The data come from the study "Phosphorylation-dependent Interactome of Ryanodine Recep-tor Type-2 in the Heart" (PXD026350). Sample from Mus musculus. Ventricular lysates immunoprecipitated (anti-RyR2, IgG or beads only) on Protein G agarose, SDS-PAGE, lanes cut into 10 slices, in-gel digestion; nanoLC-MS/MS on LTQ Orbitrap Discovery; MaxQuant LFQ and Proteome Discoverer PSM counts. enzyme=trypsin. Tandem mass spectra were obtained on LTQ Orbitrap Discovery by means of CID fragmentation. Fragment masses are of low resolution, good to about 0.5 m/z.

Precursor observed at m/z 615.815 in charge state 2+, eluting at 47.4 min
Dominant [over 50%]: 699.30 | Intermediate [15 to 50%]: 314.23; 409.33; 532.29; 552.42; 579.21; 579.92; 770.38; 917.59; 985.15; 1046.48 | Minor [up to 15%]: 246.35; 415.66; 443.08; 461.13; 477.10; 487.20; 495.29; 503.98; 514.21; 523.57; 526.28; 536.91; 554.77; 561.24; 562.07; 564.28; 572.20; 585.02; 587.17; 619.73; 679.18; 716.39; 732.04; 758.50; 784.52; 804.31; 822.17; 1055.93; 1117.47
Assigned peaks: 246.35 = y2 +AR; 409.33 = y3 +Y; 552.42 = y4 +E(me); 699.30 = y5 +F; 770.38 = y6 +A; 917.59 = y7 +F; 1046.48 = y8 +E; 1117.47 = y9 +A; 314.23 = b3 +IAE; 461.13 = b4 +F; 532.29 = b5 +A; 679.18 = b6 +F; 822.17 = b7 +E(me); 443.08 = b4-18; 514.21 = b5-18; 804.31 = b7-18
Peptide: IAEFAFE(me)YAR
Est. probability: 90%
Mods: methylation on E7 | Chemical formula: C59H83N13O16 | Calculated monoisotopic mass: 1229.6081 Da | Matched intensity: 63% | Cleavages seen: 8 of 9 | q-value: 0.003 | Protein match: Isocitrate dehydrogenase [NAD] subunit alpha, mitochondrial (Idh3a, Q9D6R2) | Residues: 179-188 | Organism: Mus musculus | Residues whose order the peaks leave open: A9-R10